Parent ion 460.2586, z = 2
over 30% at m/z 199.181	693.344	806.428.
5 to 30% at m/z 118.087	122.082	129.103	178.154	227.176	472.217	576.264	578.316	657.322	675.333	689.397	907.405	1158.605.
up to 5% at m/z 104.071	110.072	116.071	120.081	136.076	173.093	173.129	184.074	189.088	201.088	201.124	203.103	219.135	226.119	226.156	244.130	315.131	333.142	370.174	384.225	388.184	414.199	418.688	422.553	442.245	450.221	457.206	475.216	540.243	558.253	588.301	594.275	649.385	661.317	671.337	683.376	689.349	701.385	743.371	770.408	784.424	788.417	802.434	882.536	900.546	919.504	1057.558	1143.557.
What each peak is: y_1 at 118.087 | y_2 at 219.135 | y_5 at 450.221 | y_6 at 578.316 | y_7 at 693.344 | y_8 at 806.428 | b_2 at 227.176 | b_7 at 701.385 | b_8 at 802.434 | y_2-H2O at 201.124 | y_7-H2O at 675.333 | y_8-H2O at 788.417 | b_7-H2O at 683.376 | b_8-H2O at 784.424 | a_2 at 199.181 | int. ST at 189.088 | int. DK at 244.130 | int. SGST at 333.142 | int. DKSG at 388.184
Likeliest peptide: IIDKSGSTV, 99%
PTMs: none
Formula: C39H70N10O15
Calculated monoisotopic mass: 918.5022 Da
Cleavages seen: 6 of 8
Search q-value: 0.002
Protein: AP-3 complex subunit mu-1 (AP3M1, Q9Y2T2)
Location: 190-198
Organism: Homo sapiens
Neutral mass: 918.503 Da

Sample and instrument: The sample was taken from Homo sapiens. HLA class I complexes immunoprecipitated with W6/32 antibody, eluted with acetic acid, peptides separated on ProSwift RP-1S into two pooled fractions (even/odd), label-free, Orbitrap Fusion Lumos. The sample: strain: HCT116; material: colon cancer cells. Prep note: protease digestion skipped. Instrument: Orbitrap Fusion Lumos.